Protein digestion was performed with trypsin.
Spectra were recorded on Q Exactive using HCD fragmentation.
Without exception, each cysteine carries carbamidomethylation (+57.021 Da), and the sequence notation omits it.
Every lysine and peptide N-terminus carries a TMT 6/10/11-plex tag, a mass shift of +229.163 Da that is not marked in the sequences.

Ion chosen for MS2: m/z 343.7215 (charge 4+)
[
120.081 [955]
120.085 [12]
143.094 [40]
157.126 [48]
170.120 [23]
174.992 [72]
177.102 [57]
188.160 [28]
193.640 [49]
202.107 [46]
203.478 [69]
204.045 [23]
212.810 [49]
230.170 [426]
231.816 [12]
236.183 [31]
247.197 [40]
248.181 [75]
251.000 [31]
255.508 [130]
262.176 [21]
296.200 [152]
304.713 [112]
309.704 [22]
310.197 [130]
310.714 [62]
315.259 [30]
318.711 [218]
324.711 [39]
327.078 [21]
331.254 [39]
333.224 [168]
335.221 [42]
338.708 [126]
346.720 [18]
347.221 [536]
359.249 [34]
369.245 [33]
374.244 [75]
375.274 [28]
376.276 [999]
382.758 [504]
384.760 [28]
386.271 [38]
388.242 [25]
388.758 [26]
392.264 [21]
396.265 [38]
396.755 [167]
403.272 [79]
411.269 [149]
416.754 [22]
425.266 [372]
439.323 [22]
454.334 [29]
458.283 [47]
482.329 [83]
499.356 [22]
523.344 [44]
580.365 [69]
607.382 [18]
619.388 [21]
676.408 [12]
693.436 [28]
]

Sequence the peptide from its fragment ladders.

The precursor m/z of 343.7215 at charge 4+ translates to a neutral mass of 1370.857 Da.

y series, read from the C-terminus, starting from water plus a proton (19.018):
y1 376.276: +357.258 = K(+229.16)
y2 523.344: +147.068 = F
y3 580.365: +57.021 = G
Intact peptide (MH+) less the final y ion: 791.50 = a gap, left open

b ladder (N-terminus first), start = proton (1.007):
b1 386.271: +385.264 = R with the terminal +229.16
b2 499.356: +113.085 = L/I
b4 693.436: +194.080 = perhaps G + H (order unknown)

b 693.436 plus y 580.365 differs from the neutral mass plus two protons by 99.07 = V

These singly charged ions give only part of the sequence: RL(194.080 Da)VGFK. L = Leu or Ile.

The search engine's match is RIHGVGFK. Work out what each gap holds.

The gap of 194.080 is HG, calculated 194.080.
The peptide's calculated mass is 1370.855 Da.

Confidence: very high
Interpreted peaks: 120.081 [immonium F], 193.640 [b(1)++], 212.810 [b(3)+++], 230.170 [intact tag], 231.816 [b(4)+++], 262.176 [y(2)++], 309.704 [b(3)-H2O++], 310.197 [b(3)-NH3++], 318.711 [b(3)++], 338.708 [b(4)-NH3++], 347.221 [b(4)++], 359.249 [y(1)-NH3], 376.276 [y(1)], 386.271 [b(1)], 388.242 [b(5)-NH3++], 396.755 [b(5)++], 416.754 [b(6)-NH3++], 425.266 [b(6)++], 482.329 [b(2)-NH3], 499.356 [b(2)], 523.344 [y(2)], 580.365 [y(3)], 619.388 [b(3)-NH3], 676.408 [b(4)-NH3], 693.436 [b(4)]